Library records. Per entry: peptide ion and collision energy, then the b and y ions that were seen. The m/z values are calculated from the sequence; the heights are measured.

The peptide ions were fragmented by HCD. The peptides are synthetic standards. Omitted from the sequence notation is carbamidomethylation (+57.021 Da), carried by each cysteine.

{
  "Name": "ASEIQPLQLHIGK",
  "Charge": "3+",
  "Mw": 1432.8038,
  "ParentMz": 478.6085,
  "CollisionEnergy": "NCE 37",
  "mass_to_charge": [147.113, 159.076, 204.134, 227.642, 288.119, 317.218, 348.214, 401.203, 404.756, 453.282, 454.277, 529.262, 567.361, 626.314, 695.420, 808.504, 905.557, 1033.615],
  "intensity": [22, 57, 86, 2, 41, 59, 1, 12, 8, 47, 98, 5, 54, 2, 50, 38, 100, 1],
  "ion": ["y1", "b2", "y2", "y4(2+)", "b3", "y3", "y6(2+)", "b4", "y7(2+)", "y8(2+)", "y4", "b5", "y5", "b6", "y6", "y7", "y8", "y9"]
}

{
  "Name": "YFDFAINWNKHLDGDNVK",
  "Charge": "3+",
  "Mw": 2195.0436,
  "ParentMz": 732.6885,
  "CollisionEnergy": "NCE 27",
  "mass_to_charge": [147.113, 311.139, 360.224, 426.166, 449.225, 532.273, 570.294, 644.271, 647.299, 663.333, 718.841, 720.355, 760.384, 776.897, 812.416, 885.950, 897.442, 918.921, 943.463, 975.942, 1016.997, 1139.580],
  "intensity": [22, 16, 5, 21, 4, 12, 6, 4, 8, 9, 4, 27, 10, 32, 37, 38, 11, 4, 100, 3, 20, 4],
  "ion": ["y1", "b2", "y3", "b3", "y8(2+)", "y5", "y10(2+)", "b5", "y6", "y11(2+)", "b11(2+)", "y12(2+)", "y7", "y13(2+)", "y14(2+)", "y15(2+)", "y8", "b15(2+)", "y16(2+)", "b16(2+)", "y17(2+)", "y10"]
}

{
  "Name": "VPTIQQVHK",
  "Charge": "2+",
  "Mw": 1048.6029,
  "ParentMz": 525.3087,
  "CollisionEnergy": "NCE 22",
  "mass_to_charge": [147.113, 197.128, 284.172, 298.176, 411.260, 427.248, 452.256, 475.775, 511.299, 539.319, 639.357, 667.377, 752.441, 766.446, 853.489, 903.505, 950.542],
  "intensity": [6, 8, 6, 3, 3, 11, 5, 100, 1, 1, 8, 1, 6, 4, 22, 8, 5],
  "ion": ["y1", "b2", "y2", "b3", "b4", "y7(2+)", "b8(2+)", "y8(2+)", "y4", "b5", "y5", "b6", "y6", "b7", "y7", "b8", "y8"]
}

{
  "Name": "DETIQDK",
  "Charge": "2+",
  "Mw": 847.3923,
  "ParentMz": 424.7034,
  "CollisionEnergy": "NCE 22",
  "mass_to_charge": [147.113, 245.077, 262.140, 302.669, 346.124, 390.198, 459.209, 503.282, 604.330, 733.373],
  "intensity": [9, 44, 12, 2, 8, 17, 1, 27, 100, 2],
  "ion": ["y1", "b2", "y2", "y5(2+)", "b3", "y3", "b4", "y4", "y5", "y6"]
}

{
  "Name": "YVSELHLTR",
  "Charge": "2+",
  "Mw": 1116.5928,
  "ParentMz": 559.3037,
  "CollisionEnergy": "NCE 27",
  "mass_to_charge": [175.119, 263.139, 263.658, 276.167, 320.200, 350.171, 384.722, 389.251, 428.238, 472.248, 477.772, 479.214, 526.310, 592.298, 639.394, 729.357, 768.436, 842.441, 855.468, 943.488, 954.537],
  "intensity": [5, 37, 2, 8, 4, 6, 2, 11, 66, 1, 21, 5, 29, 2, 16, 3, 9, 2, 100, 1, 6],
  "ion": ["y1", "b2", "y4(2+)", "y2", "y5(2+)", "b3", "y6(2+)", "y3", "y7(2+)", "b8(2+)", "y8(2+)", "b4", "y4", "b5", "y5", "b6", "y6", "b7", "y7", "b8", "y8"]
}

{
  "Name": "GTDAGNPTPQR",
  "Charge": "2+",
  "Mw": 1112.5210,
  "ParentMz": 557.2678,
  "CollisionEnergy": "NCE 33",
  "mass_to_charge": [159.076, 175.119, 274.103, 299.669, 400.230, 598.331, 712.374, 769.395, 840.432, 955.459],
  "intensity": [6, 5, 15, 6, 16, 100, 13, 33, 8, 14],
  "ion": ["b2", "y1", "b3", "y5(2+)", "y3", "y5", "y6", "y7", "y8", "y9"]
}